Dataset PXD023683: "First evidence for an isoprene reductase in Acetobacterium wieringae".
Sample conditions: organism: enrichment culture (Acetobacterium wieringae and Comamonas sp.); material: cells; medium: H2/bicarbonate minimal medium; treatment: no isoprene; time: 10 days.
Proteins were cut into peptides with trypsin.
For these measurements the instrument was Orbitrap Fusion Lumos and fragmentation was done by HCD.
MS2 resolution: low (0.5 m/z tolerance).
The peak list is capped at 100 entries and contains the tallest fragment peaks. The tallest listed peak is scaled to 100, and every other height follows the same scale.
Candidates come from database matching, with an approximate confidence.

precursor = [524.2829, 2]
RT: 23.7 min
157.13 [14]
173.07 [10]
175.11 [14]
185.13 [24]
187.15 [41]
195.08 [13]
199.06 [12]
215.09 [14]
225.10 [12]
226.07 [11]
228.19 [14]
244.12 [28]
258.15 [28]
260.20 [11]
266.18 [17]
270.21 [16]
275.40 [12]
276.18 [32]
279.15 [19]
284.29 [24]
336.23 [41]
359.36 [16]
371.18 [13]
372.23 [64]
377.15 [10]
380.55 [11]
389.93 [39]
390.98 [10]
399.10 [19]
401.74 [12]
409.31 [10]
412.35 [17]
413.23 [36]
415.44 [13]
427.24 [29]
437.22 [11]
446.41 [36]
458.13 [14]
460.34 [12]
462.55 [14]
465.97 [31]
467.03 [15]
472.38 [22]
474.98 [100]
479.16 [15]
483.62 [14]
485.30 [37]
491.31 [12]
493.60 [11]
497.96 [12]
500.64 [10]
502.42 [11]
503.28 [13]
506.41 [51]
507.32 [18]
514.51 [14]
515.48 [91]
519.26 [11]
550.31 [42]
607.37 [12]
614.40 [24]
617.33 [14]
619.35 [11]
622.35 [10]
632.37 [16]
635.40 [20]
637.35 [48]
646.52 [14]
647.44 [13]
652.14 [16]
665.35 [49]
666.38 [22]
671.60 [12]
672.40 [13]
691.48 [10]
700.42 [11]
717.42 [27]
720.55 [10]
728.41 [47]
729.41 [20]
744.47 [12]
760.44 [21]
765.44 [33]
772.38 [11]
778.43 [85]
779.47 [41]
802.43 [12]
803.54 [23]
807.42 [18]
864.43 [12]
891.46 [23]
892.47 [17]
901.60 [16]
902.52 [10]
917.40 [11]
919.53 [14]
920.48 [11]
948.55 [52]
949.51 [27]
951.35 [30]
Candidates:
1) VGILDHHEK	firm, 99%
Mods: none
Calculated monoisotopic mass: 1046.5509 Da
Precursor error: +0.3 ppm
Explained intensity: 37%
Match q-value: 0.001
Order not fixed by the main ion series: E8-K9
Peak assignments:
y8²⁺: 474.98
precursor-H2O²⁺: 515.48
y6: 778.43
y8: 948.55
y5: 665.35
y4: 550.31
y6 13C: 779.47
y6²⁺: 389.93
y7²⁺: 446.41
y3: 413.23
y2: 276.18
y2-H2O: 258.15
y8 13C: 949.51
y7: 891.46
y5 13C: 666.38
y6-H2O: 760.44
b6: 635.40
y7 13C: 892.47
b3: 270.21
b2: 157.13
b6-H2O: 617.33
b7: 772.38